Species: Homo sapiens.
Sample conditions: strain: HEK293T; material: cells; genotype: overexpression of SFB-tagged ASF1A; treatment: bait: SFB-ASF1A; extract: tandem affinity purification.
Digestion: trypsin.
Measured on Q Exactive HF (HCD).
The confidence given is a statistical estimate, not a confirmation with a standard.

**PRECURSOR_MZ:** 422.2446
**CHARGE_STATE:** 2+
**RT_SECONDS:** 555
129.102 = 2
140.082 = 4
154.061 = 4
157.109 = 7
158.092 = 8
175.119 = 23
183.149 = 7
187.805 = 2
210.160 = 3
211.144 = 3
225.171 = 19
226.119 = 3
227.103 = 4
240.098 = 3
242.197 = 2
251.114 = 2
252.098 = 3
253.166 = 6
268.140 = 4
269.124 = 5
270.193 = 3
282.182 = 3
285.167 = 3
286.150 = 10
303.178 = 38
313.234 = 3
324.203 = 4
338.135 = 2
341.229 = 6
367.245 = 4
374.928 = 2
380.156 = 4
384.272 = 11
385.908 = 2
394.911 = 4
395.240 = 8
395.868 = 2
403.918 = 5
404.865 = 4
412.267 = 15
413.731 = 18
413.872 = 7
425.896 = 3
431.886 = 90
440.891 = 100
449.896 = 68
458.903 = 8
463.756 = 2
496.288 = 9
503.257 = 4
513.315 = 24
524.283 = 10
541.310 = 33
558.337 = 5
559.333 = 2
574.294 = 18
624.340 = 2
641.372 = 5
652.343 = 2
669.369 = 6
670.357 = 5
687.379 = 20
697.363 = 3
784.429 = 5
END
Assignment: RLAAEQR
Assignment confidence: high
Mods: none
Chemical formula: C34H62N14O11
Calculated mass: 842.4722 Da
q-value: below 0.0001
Precursor neutral mass: 842.475 Da
What each peak is: y1-H2O = 157.109; y1-NH3 = 158.092; y1 = 175.119; a2 = 242.197; b2-NH3 = 253.166; b2 = 270.193; y2-H2O = 285.167; y2-NH3 = 286.150; y2 = 303.178; a3 = 313.234; b3-NH3 = 324.203; b3 = 341.229; a4 = 384.272; b4-NH3 = 395.240; b4 = 412.267; prec-NH3 2+ = 413.731; y4 = 503.257; a5 = 513.315; b5-NH3 = 524.283; b5 = 541.310; y5 = 574.294; a6 = 641.372; b6-NH3 = 652.343; b6 = 669.369; y6-NH3 = 670.357; y6 = 687.379